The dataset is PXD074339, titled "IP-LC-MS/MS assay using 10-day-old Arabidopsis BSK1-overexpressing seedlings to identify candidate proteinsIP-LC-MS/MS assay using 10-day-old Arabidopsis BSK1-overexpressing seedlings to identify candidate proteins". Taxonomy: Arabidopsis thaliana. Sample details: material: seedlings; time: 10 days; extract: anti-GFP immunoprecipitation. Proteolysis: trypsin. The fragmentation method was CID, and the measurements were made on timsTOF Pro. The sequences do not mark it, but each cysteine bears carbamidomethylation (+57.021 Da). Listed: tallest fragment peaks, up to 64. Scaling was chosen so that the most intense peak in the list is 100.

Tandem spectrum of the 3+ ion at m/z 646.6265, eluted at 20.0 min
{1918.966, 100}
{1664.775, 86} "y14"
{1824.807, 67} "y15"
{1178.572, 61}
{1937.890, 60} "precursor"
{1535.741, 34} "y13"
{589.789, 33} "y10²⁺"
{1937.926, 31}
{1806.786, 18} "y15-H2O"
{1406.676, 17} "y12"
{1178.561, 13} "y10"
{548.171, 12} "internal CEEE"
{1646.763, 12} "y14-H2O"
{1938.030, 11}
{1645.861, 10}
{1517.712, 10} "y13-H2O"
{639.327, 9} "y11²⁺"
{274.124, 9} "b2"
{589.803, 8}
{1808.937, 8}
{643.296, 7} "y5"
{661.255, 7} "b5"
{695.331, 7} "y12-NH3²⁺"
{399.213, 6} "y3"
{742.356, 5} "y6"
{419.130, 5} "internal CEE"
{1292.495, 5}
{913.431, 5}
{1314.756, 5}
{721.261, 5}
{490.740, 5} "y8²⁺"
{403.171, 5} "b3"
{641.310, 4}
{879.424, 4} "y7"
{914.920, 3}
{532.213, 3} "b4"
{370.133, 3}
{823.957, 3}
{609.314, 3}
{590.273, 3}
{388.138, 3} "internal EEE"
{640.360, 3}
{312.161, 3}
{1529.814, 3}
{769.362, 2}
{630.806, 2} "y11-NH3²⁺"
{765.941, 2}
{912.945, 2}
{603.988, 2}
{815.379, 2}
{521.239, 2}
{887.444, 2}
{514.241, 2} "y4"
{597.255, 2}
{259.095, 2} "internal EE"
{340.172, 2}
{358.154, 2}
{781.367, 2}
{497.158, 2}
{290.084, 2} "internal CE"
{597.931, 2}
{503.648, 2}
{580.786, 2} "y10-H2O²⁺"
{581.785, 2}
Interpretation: ICEEEVPTTHVEDHSR
Estimated confidence: secure
Also possible: none in contention
Elemental formula: C79H124N24O31S; Calculated monoisotopic mass: 1936.8585 Da; Share of listed intensity explained: 59%; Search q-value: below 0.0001